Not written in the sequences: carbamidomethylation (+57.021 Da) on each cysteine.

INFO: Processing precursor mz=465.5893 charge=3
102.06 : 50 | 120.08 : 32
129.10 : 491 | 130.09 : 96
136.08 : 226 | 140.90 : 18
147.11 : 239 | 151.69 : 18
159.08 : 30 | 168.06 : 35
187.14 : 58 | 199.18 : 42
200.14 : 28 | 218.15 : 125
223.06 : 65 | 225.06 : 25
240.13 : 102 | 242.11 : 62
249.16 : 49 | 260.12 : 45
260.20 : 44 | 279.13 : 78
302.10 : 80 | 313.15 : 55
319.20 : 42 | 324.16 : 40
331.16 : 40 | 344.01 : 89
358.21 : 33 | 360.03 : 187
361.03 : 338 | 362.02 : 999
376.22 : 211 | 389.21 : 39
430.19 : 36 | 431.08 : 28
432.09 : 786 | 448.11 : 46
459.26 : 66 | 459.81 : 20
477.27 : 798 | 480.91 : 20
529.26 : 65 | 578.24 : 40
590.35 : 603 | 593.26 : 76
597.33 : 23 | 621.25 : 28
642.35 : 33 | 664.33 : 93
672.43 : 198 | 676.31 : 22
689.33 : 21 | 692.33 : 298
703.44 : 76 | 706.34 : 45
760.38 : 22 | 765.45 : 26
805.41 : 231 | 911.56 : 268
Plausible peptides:
1. VKDGEYLITGTAK	high, 99%
Theoretical neutral mass: 1393.7453 Da | Explained intensity: 50% | Cleavages seen: 8 of 12 | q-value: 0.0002 | Neutral mass: 1393.746 Da | Order not fixed by the main ion series: V1-E5
Ions assigned: 477.27 y_5, 590.35 y_6, 129.10 y_1-H2O, 692.33 b_6, 147.11 y_1, 805.41 b_7, 136.08 imm. Y, 376.22 y_4, 218.15 y_2, 130.09 y_1-NH3, 664.33 a_6, 302.10 internal DGE, 703.44 y_7, 459.26 y_5-H2O, 529.26 b_5, 242.11 internal TGT-H2O, 102.06 imm. E, 260.12 internal TGT, 319.20 y_3, 331.16 internal TGTA, 430.19 internal KDGE, 358.21 y_4-H2O, 200.14 y_2-H2O

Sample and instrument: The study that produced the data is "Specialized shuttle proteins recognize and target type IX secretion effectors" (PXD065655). The sample originates from Flavobacterium johnsoniae. The protease used was trypsin. The measurements were made on Q Exactive Plus. Charge deconvolution was applied to those fragments whose charge was readable.